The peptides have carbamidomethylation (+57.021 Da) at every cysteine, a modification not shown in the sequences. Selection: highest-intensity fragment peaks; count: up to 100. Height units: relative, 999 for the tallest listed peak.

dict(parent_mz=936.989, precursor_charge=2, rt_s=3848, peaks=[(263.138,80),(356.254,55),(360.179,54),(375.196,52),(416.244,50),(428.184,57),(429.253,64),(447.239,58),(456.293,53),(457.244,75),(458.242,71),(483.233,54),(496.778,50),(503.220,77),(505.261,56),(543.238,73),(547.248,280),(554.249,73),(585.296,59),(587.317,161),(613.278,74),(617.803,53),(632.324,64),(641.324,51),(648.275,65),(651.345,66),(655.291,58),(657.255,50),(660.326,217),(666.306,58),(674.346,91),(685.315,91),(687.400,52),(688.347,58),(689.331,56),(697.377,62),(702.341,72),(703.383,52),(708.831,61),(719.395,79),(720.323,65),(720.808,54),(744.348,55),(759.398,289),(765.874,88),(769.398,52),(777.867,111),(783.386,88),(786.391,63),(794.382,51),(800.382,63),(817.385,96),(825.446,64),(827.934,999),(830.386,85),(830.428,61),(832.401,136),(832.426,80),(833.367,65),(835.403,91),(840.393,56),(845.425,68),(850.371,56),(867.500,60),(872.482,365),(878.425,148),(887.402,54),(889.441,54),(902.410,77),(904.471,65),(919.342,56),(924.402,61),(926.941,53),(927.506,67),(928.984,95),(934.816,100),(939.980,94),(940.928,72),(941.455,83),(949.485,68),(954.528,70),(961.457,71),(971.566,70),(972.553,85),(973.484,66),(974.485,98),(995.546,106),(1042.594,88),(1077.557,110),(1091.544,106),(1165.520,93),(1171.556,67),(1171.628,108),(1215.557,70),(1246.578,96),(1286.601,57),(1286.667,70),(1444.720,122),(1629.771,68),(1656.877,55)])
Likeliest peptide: FAPLSADEAVLVLGEDAR, 99%
Elemental formula: C83H133N21O28 | Theoretical neutral mass: 1871.9629 Da | Intensity explained: 35% | Bonds covered: 10 of 17 | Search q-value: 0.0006
Ions assigned: y16++ 827.934; y8 872.482; y7 759.398; y5 547.248; y6 660.326; b6 587.317; y14 1444.720; y11 1171.628; a7 674.346; y10 1042.594; b9 902.410; internal-PLSADE 613.278; b7 702.341; y9-NH3 954.528; y9 971.566; y12 1286.667; b4 429.253

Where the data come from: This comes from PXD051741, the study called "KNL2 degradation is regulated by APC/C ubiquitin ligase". Sample: Arabidopsis thaliana. Recorded for this sample: extract: IgG bead affinity purification, in-gel tryptic digest. Peptides were produced with trypsin as the protease. The mass spectrometer was maXis.